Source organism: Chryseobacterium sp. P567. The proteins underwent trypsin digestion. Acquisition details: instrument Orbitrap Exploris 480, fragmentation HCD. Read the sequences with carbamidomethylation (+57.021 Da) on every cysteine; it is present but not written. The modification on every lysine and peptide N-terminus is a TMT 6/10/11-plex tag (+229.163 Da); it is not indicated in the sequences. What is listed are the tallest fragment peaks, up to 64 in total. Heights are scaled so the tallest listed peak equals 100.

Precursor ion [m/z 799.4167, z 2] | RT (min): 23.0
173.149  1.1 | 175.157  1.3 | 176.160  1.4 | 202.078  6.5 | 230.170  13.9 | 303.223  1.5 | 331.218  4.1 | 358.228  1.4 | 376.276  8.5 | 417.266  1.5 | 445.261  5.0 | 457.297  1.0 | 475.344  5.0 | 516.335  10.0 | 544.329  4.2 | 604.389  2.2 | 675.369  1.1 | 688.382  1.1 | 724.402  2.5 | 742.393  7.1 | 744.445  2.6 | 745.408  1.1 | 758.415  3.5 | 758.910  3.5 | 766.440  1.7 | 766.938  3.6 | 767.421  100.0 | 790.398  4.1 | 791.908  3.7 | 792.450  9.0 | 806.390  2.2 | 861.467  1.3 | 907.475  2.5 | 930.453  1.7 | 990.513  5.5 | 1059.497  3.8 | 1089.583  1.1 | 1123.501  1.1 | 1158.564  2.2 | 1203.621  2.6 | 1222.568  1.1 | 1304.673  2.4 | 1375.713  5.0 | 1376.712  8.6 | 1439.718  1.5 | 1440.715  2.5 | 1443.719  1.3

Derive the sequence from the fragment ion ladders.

The precursor at m/z 799.4167 with charge 2+ has a neutral mass of 1596.819 Da.

Series: y; read from: C-terminus; start: water plus a proton (19.018):
y1 376.276: +357.258 = K(+229.16)
y2 475.344: +99.068 = V
y3 604.389: +129.045 = E
y5 792.450: +188.061 = a mass that would fit G + M, or S + T
y6 907.475: +115.025 = D
MH+ - last y ion: 690.35 = residues not identified by this step

b series (read from the N-terminus; start 1.007, a proton):
b1 331.218: +330.211 = T with the terminal +229.16
b2 445.261: +114.043 = N
b3 544.329: +99.068 = V
b5 806.390: +262.061 = a mass that would fit D + M(+15.99), or M + M
b(n) 1123.501: +317.111 = a mass that would fit M + W
b(n) 1222.568: +99.067 = V
The gap from the last b ion to the whole peptide (MH+, less water) is 357.25, which corresponds to K(+229.16)

Given the precursor mass, the b ion at 544.329 and the y ion at 907.475 break bonds that are 147.03 apart: M(+15.99)

What the steps support is TNVM[Oxidation]D[188.061 Da]EVK; they leave the rest open.

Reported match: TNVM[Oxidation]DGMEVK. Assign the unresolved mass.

GM accounts for the 188.061 gap (calc. 188.062).
Calculated mass 1596.826 Da; observed 1596.819 Da.

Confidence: 95%
Ion assignments:
* 767.421 = parent-CH4SO++
* 230.170 = intact tag
* 516.335 = a3
* 792.450 = y5
* 376.276 = y1
* 742.393 = b5-CH4SO
* 990.513 = y7-CH4SO
* 445.261 = b2
* 475.344 = y2
* 544.329 = b3
* 331.218 = b1
* 1059.497 = b8-CH4SO
* 1203.621 = y9-CH4SO
* 907.475 = y6
* 604.389 = y3
* 806.390 = b5
* 1158.564 = b9-CH4SO
* 930.453 = b7-CH4SO
* 417.266 = a2
* 303.223 = a1
* 1089.583 = y8-CH4SO
* 1123.501 = b8
* 1222.568 = b9